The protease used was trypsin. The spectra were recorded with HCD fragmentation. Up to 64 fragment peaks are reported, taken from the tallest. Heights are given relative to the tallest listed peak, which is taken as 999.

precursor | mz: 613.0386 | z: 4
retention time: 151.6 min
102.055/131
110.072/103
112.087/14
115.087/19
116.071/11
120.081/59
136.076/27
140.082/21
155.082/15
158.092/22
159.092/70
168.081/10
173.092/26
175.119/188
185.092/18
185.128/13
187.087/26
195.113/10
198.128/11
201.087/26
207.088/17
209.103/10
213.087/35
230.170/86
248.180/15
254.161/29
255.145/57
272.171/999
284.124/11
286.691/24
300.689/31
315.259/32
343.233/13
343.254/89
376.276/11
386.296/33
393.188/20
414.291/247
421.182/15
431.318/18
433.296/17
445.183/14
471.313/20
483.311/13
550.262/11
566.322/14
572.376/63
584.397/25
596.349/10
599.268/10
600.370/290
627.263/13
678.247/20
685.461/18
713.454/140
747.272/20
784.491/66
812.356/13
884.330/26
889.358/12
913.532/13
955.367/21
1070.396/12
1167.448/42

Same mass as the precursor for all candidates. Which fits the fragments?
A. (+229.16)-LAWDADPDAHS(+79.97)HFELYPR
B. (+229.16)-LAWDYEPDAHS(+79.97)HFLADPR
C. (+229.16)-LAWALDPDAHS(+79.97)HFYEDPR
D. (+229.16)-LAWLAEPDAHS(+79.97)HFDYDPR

D, namely (+229.16)-LAWLAEPDAHS(+79.97)HFDYDPR. Matched b and y ions stand at 5 for A, 5 for B, 6 for C and 10 for D.

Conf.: 0.99
Annotation: 272.171 y2; 600.370 b3; 414.291 b2; 175.119 y1; 713.454 b4; 102.055 immonium E; 110.072 immonium H; 343.254 b1; 230.170 tag ion; 159.092 immonium W; 784.491 b5; 572.376 a3; 120.081 immonium F; 255.145 y2-NH3; 213.087 int(PD); 386.296 a2; 315.259 a1; 254.161 y2-H2O; 136.076 immonium Y; 201.087 int(AE); 173.092 int(AE-CO); 158.092 y1-NH3; 685.461 a4; 185.092 int(PD-CO); 421.182 int(PDAH); 112.087 immonium R-NH3; 812.356 y6; 913.532 b6; 185.128 int(LA); 284.124 int(PDA); 550.262 y4; 209.103 int(AH)